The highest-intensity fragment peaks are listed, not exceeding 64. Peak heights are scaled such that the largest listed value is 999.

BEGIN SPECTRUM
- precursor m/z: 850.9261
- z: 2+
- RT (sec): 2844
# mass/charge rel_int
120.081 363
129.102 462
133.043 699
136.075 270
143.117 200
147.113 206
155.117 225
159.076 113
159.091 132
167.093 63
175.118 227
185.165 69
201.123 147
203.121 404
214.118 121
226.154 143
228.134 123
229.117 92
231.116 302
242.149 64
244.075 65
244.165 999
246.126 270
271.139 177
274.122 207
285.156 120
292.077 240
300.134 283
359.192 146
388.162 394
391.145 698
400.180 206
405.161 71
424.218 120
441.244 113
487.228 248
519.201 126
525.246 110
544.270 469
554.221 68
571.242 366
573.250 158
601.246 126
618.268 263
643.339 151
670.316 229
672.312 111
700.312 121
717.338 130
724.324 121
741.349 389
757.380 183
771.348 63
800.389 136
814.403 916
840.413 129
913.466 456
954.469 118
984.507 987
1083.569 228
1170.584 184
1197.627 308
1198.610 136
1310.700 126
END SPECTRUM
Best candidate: VMC[Carbamidomethyl]LNVAVGNVGQDPK
Estimated probability: 0.99
Next best: nothing close
PTMs: carbamidomethylation on C3
Theoretical neutral mass: 1699.8386 Da
Mass error: -0.5 ppm
Backbone bonds with an ion: 13 of 15
Protein: Ribosomal protein (PTTT1_LOCUS25626, A0A8J9X2Z5)
Taxon: Phaeodactylum tricornutum
Precursor neutral mass: 1699.838 Da
Assigned peaks: 129.10 = y1-H2O, 133.04 = Imm-C(cam), 147.11 = y1, 203.12 = a2, 214.12 = internal NV, 226.15 = y2-H2O, 228.13 = internal LN, 231.12 = b2, 244.17 = y2, 246.13 = internal C[Carbamidomethyl]L-CO, 271.14 = internal VGN, 274.12 = internal C[Carbamidomethyl]L, 285.16 = internal NVA, 292.08 = internal MC[Carbamidomethyl], 359.19 = y3, 388.16 = internal C[Carbamidomethyl]LN, 391.15 = b3, 400.18 = internal VGQD, 405.16 = internal MC[Carbamidomethyl]L, 487.23 = internal C[Carbamidomethyl]LNV, 519.20 = internal MC[Carbamidomethyl]LN, 544.27 = y5, 601.25 = b5-NH3, 618.27 = b5, 643.34 = y6, 700.31 = b6-NH3, 717.34 = b6, 757.38 = y7, 771.35 = b7-NH3, 814.40 = y8, 913.47 = y9, 984.51 = y10, 1083.57 = y11, 1197.63 = y12, 1310.70 = y13

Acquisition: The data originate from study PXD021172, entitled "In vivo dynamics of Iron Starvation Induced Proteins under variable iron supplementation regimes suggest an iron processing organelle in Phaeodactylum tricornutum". The analysed material came from Phaeodactylum tricornutum. The sample: material: cells. The protein sample was treated with trypsin for digestion. MS used: Q Exactive Plus.